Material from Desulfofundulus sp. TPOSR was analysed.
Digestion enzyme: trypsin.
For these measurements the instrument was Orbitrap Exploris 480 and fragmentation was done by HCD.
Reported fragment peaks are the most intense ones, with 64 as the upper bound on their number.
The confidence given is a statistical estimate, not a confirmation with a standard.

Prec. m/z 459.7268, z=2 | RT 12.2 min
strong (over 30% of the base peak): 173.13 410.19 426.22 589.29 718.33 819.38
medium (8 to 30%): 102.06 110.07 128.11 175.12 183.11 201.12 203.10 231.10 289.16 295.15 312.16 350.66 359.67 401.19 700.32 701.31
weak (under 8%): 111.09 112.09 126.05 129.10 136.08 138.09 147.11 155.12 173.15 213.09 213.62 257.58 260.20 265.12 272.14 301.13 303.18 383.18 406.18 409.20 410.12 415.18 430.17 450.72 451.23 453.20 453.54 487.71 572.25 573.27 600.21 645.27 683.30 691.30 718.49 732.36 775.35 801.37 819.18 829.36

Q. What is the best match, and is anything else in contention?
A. VTEYHNR, firm

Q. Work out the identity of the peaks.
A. y5 at 718.33, y4 at 589.29, y6 at 819.38, y6++ at 410.19, y3 at 426.22, a2 at 173.13, y4++ at 295.15, b2-H2O at 183.11, b2 at 201.12, y5-H2O++ at 350.66, y2 at 289.16, y1 at 175.12, int(TE-CO) at 203.10, H immonium at 110.07, int(TE) at 231.10, y5++ at 359.67, b3-H2O at 312.16, y5-H2O at 700.32, E immonium at 102.06, y6-H2O++ at 401.19, y5-NH3 at 701.31, Y immonium at 136.08, y3-NH3 at 409.20, y6-H2O at 801.37, int(TE-H2O) at 213.09, precursor-H2O++ at 450.72, int(EYH) at 430.17, y2-NH3 at 272.14, R-NH3 immonium at 112.09, int(YH) at 301.13